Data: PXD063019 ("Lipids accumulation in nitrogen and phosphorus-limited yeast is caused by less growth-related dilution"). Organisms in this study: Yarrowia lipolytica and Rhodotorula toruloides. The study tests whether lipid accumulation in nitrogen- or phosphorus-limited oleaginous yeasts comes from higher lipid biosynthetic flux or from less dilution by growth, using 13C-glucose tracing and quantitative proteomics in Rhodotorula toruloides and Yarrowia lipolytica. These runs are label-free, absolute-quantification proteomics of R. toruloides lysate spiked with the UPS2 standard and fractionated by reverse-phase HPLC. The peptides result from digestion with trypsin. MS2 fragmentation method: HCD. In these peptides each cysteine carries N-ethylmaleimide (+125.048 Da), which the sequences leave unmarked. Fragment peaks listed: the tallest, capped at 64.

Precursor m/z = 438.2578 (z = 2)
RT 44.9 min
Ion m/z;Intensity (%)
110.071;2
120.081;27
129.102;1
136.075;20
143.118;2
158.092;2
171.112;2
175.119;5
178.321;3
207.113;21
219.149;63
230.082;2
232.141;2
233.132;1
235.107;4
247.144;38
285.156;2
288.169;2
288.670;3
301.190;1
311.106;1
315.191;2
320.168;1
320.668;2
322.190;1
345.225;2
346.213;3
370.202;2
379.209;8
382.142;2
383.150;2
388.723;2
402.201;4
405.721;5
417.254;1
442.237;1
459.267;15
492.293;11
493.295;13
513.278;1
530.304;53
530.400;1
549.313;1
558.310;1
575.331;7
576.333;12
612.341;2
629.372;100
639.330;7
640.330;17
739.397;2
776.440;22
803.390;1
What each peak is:
175.12	y1
232.14	y2
345.23	y3
459.27	y4
530.30	y5
629.37	y6
315.19	y6++
776.44	y7
388.72	y7++
247.14	b2
346.21	b3
417.25	b4
158.09	y1-NH3
442.24	y4-NH3
612.34	y6-NH3
513.28	b5-H2O
219.15	a2
143.12	int VA-CO
171.11	int VA
285.16	int VAN
120.08	imm F
Putative peptide: VFVANIGR 99%
Modified residues: none
Theoretical neutral mass: 874.5025 Da
Explained intensity: 68%
Protein: CPSF A subunit region-domain containing protein (FGENESH: predicted gene_6.2, A0A0K3CBU2)
Species: Rhodotorula toruloides
Measured neutral mass: 874.501 Da
Order not shown by the fragments: none